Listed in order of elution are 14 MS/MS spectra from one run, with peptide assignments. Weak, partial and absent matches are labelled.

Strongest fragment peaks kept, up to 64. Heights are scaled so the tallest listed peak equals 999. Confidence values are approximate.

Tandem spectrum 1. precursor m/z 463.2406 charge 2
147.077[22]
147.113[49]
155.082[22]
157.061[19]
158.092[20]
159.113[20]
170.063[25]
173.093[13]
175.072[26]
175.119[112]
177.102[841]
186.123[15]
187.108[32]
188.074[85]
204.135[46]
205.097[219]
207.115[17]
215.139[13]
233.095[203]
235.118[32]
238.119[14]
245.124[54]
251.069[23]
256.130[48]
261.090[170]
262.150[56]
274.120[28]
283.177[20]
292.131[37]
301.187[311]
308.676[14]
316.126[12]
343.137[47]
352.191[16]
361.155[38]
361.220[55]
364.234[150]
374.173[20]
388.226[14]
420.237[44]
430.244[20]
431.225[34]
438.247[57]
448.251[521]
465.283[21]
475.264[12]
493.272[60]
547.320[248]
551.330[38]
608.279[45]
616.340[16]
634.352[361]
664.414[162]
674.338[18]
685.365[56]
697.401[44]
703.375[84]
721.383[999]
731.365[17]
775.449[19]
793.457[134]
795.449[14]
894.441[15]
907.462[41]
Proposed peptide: GFSSVSVSR, secure
Formula: C39H64N12O14
Calculated monoisotopic mass: 924.4665 Da
Peptide ends: one end was not made by the enzyme
What each peak is: 147.077 [SS-CO internal]; 157.061 [SS-H2O internal]; 158.092 [y1-NH3]; 159.113 [SV-CO internal]; 175.072 [SS internal]; 175.119 [y1]; 177.102 [a2]; 187.108 [SV internal]; 205.097 [b2]; 245.124 [y2-NH3]; 262.150 [y2]; 274.120 [b3-H2O]; 292.131 [b3]; 308.676 [y6-H2O++]; 352.191 [y7-H2O++]; 361.220 [y3]; 430.244 [y4-H2O]; 431.225 [y4-NH3]; 448.251 [y4]; 547.320 [y5]; 616.340 [y6-H2O]; 634.352 [y6]; 703.375 [y7-H2O]; 721.383 [y7]

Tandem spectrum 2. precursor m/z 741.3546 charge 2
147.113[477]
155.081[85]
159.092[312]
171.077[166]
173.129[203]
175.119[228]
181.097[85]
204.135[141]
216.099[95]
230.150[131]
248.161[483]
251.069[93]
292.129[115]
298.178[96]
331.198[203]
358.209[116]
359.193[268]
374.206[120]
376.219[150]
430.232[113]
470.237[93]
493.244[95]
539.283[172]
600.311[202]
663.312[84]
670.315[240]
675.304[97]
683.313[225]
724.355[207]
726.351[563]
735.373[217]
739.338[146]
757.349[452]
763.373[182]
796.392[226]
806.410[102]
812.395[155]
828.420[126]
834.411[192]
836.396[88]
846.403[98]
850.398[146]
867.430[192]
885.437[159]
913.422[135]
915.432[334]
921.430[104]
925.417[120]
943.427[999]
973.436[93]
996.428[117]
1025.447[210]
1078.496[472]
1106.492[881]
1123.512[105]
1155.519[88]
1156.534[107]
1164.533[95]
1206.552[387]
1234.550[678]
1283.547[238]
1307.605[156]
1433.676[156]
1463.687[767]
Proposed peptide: [Delta:H(2)C(2)]-SRAEAESWYQTK, favoured
What each peak is: 147.113 [y1]; 159.092 [immonium W]; 230.150 [y2-H2O]; 248.161 [y2]; 292.129 [YQ internal]; 358.209 [y3-H2O]; 359.193 [y3-NH3]; 376.219 [y3]; 470.237 [b4]; 539.283 [y4]; 670.315 [b6]; 739.338 [b7-H2O]; 757.349 [b7]; 812.395 [y6]; 915.432 [a8]; 925.417 [b8-H2O]; 943.427 [b8]; 1078.496 [a9]; 1106.492 [b9]; 1123.512 [y9-H2O]; 1206.552 [a10]; 1234.550 [b10]

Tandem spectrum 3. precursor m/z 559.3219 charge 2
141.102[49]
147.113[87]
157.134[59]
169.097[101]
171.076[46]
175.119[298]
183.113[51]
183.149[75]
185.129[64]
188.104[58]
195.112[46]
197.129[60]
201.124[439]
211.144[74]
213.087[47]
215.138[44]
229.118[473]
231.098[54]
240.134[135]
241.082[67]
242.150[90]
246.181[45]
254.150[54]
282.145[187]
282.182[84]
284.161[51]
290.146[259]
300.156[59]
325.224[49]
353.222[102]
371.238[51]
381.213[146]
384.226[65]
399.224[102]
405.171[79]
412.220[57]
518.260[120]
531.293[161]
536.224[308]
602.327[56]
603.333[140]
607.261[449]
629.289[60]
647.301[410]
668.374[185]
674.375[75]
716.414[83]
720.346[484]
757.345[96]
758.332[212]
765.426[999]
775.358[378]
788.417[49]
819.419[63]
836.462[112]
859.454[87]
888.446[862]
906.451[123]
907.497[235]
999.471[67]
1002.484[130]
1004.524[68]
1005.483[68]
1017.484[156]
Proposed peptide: LPAAPPVAPER, secure
Formula: C51H84N14O14
Calculated monoisotopic mass: 1116.6291 Da
Peptide ends: one end was not made by the enzyme
What each peak is: 175.119 [y1]; 183.149 [a2]; 211.144 [b2]; 240.134 [PAA internal]; 282.182 [b3]; 325.224 [a4]; 353.222 [b4]; 668.374 [y6]; 765.426 [y7]; 836.462 [y8]; 907.497 [y9]

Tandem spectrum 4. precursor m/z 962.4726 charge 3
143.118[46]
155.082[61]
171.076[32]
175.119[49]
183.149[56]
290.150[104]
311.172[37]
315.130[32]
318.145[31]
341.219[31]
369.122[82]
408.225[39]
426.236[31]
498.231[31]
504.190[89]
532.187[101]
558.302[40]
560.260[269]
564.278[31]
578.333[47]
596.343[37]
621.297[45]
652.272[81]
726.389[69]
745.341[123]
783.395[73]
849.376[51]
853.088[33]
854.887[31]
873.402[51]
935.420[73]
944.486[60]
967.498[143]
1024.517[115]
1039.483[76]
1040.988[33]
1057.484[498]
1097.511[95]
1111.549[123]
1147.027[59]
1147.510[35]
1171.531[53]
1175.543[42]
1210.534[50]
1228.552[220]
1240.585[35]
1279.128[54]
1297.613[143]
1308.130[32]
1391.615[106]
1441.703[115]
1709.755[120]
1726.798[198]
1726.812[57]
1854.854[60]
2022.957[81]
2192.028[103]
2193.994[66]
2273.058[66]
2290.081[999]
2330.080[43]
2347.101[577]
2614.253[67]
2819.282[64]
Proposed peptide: no reliable match

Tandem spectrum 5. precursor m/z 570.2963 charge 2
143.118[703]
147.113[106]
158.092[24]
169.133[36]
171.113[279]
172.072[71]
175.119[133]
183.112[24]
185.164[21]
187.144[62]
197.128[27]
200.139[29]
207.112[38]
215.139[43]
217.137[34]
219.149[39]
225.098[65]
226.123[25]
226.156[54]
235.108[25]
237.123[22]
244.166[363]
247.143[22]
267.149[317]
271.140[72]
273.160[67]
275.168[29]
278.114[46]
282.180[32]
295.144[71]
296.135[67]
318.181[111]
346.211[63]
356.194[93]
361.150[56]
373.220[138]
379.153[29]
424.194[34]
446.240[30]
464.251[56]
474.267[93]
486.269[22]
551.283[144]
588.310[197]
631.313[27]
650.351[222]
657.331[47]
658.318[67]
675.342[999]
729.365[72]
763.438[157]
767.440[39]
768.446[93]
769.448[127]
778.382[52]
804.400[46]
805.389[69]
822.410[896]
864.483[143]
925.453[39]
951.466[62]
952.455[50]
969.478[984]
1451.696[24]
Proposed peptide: AVFFSNTPTR, secure
Formula: C52H78N14O15
Calculated monoisotopic mass: 1138.5771 Da
Peptide ends: one end was not made by the enzyme
What each peak is: 143.118 [a2]; 158.092 [y1-NH3]; 171.113 [b2]; 175.119 [y1]; 207.112 [FS-CO internal]; 219.149 [VF-CO internal]; 235.108 [FS internal]; 247.143 [VF internal]; 267.149 [FF-CO internal]; 295.144 [FF internal]; 318.181 [b3]; 356.194 [y3-NH3]; 373.220 [y3]; 474.267 [y4]; 588.310 [y5]; 657.331 [y6-H2O]; 658.318 [y6-NH3]; 675.342 [y6]; 804.400 [y7-H2O]; 805.389 [y7-NH3]; 822.410 [y7]; 951.466 [y8-H2O]; 952.455 [y8-NH3]; 969.478 [y8]

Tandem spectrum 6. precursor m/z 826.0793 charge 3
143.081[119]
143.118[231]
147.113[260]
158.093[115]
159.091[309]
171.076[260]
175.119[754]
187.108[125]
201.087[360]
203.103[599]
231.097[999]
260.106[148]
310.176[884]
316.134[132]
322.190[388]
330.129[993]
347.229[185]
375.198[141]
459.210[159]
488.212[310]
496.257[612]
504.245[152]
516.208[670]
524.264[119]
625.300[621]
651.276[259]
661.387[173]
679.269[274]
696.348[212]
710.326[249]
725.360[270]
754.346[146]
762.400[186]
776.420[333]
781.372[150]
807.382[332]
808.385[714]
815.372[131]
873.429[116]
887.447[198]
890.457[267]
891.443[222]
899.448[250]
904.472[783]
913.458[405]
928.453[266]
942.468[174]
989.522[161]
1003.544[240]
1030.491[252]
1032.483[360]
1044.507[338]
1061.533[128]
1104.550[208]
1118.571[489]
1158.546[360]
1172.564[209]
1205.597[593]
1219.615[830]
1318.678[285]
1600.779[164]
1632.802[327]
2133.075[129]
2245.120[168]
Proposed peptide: no confident match

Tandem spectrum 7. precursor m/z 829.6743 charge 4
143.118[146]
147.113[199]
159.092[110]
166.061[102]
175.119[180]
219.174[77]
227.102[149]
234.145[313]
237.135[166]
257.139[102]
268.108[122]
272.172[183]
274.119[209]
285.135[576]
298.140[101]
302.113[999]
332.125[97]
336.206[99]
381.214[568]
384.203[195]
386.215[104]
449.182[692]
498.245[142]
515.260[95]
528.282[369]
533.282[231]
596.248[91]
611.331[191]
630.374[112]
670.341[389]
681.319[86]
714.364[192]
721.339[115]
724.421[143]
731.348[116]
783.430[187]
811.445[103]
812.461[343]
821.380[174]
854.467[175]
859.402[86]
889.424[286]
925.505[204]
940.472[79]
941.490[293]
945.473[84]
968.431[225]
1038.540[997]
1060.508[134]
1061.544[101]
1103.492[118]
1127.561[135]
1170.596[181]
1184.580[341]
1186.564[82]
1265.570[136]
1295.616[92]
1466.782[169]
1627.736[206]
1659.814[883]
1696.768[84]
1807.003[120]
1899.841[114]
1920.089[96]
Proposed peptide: VHVSEEGTEPEAMLQVLGPK[Methyl]PALPAGTEDTAK, outside chance
What each peak is: 147.113 [y1]; 237.135 [b2]; 336.206 [b3]; 528.282 [y11-H2O++]; 681.319 [b6]; 721.339 [y7]; 783.430 [y23+++]; 821.380 [b8-H2O]; 889.424 [y9]; 968.431 [b9]; 1170.596 [y12]; 1265.570 [b12]; 1466.782 [y15]; 1807.003 [y18]; 1920.089 [y19]

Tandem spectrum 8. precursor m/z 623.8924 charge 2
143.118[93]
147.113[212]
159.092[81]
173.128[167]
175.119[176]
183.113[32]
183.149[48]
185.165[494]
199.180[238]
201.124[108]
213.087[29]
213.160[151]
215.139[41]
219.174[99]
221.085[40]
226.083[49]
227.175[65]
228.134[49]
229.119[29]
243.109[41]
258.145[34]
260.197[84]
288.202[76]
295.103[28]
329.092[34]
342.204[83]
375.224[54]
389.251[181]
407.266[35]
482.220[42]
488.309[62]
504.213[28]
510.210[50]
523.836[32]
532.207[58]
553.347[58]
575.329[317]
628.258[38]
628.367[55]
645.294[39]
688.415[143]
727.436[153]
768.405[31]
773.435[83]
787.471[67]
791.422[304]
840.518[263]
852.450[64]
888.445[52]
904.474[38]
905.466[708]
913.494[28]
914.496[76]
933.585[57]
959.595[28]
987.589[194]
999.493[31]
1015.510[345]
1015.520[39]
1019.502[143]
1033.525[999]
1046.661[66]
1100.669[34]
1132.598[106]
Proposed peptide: SLLGK[Methyl]DVLFLK, favoured; SLLGKD[Methyl]VLFLK, outside chance
What each peak is, taking the likeliest candidate: 147.113 [y1]; 173.128 [a2]; 183.113 [b2-H2O]; 201.124 [b2]; 260.197 [y2]; 407.266 [y3]; 523.836 [y9++]; 628.367 [b6]; 727.436 [b7]; 840.518 [b8]; 933.585 [y8]; 959.595 [a9]; 987.589 [b9]; 1046.661 [y9]; 1100.669 [b10]

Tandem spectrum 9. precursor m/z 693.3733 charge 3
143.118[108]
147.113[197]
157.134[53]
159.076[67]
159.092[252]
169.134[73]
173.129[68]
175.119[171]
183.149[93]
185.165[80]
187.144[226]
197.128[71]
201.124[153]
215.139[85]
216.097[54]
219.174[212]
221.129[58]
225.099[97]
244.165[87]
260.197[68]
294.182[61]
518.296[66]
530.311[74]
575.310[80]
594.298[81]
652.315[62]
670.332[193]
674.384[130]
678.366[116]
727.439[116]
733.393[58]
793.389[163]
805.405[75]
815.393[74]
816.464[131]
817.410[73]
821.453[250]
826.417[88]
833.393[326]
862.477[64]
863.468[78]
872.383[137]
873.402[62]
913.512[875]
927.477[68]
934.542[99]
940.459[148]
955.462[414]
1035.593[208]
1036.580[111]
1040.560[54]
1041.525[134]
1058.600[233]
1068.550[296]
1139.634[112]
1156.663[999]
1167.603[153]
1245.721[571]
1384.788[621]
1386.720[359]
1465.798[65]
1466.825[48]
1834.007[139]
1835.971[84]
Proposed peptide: HSQFIGYPITLFVEK[Methyl]ER, favoured; HSQFIGYPITLFVE[Methyl]KER, outside chance; HSQFIGYPITLFVEKE[Methyl]R, outside chance
What each peak is, taking the likeliest candidate: 175.119 [y1]; 225.099 [b2]; 518.296 [y8++]; 575.310 [y4]; 652.315 [b6-H2O]; 670.332 [b6]; 674.384 [y5]; 805.405 [a7]; 815.393 [b7-H2O]; 821.453 [y6]; 833.393 [b7]; 934.542 [y7]; 1035.593 [y8]; 1245.721 [y10]; 1386.720 [b12-H2O]; 1465.798 [y12]

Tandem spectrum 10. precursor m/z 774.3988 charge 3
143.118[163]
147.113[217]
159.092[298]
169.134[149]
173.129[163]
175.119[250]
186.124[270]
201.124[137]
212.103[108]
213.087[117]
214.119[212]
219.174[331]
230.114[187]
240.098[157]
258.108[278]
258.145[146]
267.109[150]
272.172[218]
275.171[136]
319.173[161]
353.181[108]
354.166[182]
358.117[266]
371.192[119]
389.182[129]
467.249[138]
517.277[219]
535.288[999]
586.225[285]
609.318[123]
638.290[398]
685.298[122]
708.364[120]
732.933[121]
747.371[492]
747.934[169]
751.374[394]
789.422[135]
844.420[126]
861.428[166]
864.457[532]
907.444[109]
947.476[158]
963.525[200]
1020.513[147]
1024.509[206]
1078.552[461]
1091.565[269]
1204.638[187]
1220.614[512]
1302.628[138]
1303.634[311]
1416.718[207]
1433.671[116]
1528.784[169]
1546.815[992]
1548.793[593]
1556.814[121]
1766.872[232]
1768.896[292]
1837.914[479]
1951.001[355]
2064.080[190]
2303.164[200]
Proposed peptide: QEILAALEK[Methyl]GC[Carbamidomethyl]SFLPDPYQK, outside chance
What each peak is: 147.113 [y1]; 230.114 [a2]; 240.098 [b2-H2O]; 258.108 [b2]; 258.145 [y2-NH3]; 275.171 [y2]; 353.181 [b3-H2O]; 354.166 [b3-NH3]; 371.192 [b3]; 389.182 [PYQ internal]; 467.249 [b4-NH3]; 517.277 [y4-H2O]; 535.288 [y4]; 609.318 [b6-NH3]; 747.371 [y6]; 1556.814 [b14-H2O]; 1766.872 [y15]; 1768.896 [b16-H2O]; 1837.914 [y16]; 1951.001 [y17]; 2064.080 [y18]

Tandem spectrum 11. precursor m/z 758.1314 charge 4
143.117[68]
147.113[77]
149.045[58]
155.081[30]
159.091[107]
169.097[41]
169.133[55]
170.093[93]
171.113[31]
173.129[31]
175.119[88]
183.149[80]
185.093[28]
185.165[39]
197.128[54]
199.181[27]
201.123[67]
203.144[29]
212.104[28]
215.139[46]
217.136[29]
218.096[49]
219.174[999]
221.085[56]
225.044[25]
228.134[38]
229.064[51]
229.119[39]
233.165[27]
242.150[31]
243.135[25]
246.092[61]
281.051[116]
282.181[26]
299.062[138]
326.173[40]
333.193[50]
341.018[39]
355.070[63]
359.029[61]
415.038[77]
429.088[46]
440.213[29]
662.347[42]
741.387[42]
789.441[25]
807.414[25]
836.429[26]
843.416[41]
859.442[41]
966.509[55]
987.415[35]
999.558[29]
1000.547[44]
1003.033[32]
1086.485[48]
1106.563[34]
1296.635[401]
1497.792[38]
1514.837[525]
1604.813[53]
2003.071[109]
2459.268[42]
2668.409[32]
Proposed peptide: unknown

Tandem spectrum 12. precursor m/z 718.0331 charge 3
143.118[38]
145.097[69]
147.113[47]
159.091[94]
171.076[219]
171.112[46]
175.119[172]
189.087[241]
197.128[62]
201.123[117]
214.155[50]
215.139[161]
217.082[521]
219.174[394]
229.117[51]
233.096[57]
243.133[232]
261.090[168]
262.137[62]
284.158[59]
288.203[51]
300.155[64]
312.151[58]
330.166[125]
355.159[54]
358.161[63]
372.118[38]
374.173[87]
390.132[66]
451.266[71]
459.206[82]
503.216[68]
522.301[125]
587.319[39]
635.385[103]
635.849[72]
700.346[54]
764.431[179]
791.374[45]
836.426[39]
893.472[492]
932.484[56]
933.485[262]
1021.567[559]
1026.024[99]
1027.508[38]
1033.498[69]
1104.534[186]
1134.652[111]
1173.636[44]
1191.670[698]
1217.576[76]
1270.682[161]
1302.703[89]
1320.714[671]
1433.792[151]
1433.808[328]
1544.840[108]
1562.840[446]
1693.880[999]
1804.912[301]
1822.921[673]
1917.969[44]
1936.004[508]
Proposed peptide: TDLEMQ[Deamidated]IEGLKEELAYLR, secure
Formula: C94H154N22O33S
Calculated monoisotopic mass: 2151.0769 Da
What each peak is: 143.118 [GL-CO internal]; 171.112 [GL internal]; 175.119 [y1]; 189.087 [a2]; 201.123 [DL-CO internal]; 215.139 [LE-CO internal]; 217.082 [b2]; 229.117 [DL internal]; 233.096 [EM-CO internal]; 243.133 [LE internal]; 261.090 [EM internal]; 288.203 [y2]; 300.155 [IEG internal]; 312.151 [b3-H2O]; 330.166 [b3]; 358.161 [DLE internal]; 374.173 [LEM internal]; 390.132 [EMQ[Deamidated] internal]; 451.266 [y3]; 459.206 [b4]; 503.216 [LEMQ[Deamidated] internal]; 522.301 [y4]; 635.385 [y5]; 764.431 [y6]; 893.472 [y7]; 1021.567 [y8]; 1026.024 [y17++]; 1134.652 [y9]; 1191.670 [y10]; 1302.703 [y11-H2O]; 1320.714 [y11]; 1433.792 [y12]; 1544.840 [y13-H2O]; 1562.840 [y13]; 1693.880 [y14]; 1804.912 [y15-H2O]; 1822.921 [y15]; 1936.004 [y16]

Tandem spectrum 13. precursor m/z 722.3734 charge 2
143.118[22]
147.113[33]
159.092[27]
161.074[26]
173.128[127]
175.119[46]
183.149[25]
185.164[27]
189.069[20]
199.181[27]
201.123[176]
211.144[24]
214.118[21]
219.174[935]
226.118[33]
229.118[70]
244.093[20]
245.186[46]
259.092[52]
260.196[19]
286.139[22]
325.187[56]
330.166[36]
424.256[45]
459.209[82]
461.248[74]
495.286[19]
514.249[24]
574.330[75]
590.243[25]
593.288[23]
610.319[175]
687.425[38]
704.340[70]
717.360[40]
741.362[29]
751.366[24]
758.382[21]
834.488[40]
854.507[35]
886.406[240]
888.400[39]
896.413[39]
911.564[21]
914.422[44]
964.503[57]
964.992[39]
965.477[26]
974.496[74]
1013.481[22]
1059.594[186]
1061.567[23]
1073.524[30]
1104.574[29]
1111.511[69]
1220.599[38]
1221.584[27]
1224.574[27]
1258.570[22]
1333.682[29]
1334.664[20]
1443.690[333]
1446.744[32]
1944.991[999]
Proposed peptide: SIEEMPLNVADLI, probable
Formula: C63H106N14O22S
Calculated monoisotopic mass: 1442.7327 Da
Peptide ends: one end was not made by the enzyme
What each peak is: 173.128 [a2]; 201.123 [b2]; 245.186 [y2]; 330.166 [b3]; 459.209 [b4]; 590.243 [b5]; 854.507 [y8]; 896.413 [b8-H2O]; 914.422 [b8]; 1013.481 [b9]

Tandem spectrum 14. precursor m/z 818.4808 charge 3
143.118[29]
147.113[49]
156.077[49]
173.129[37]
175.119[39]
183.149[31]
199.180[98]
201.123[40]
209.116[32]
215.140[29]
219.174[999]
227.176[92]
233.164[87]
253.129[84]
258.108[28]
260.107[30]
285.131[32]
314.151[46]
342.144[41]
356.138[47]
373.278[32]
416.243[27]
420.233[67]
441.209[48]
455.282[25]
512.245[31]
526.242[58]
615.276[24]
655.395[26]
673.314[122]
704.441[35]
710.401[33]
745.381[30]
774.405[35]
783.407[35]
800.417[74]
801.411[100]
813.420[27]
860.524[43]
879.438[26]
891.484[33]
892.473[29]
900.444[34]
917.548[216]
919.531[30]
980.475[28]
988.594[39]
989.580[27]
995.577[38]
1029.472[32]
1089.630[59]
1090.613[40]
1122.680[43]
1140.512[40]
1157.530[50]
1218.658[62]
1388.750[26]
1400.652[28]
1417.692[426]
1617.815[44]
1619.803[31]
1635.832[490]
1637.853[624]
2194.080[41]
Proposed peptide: LLLDVTPLSLGIETAGGVMTVLIK, secure
Formula: C112H197N25O33S
Calculated monoisotopic mass: 2452.4226 Da
Peptide ends: one end was not made by the enzyme
What each peak is: 147.113 [y1]; 199.180 [a2]; 227.176 [b2]; 373.278 [y3]; 455.282 [b4]; 655.395 [b6]; 704.441 [y6]; 860.524 [y8]; 917.548 [y9]; 988.594 [y10]; 1089.630 [y11]; 1122.680 [b11]; 1218.658 [y12]

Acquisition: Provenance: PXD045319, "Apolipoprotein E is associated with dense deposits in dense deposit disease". Sample from Homo sapiens. Sample conditions: material: laser-microdissected glomeruli (FFPE kidney biopsy); clinical group: dense deposit disease. Proteolysis: trypsin.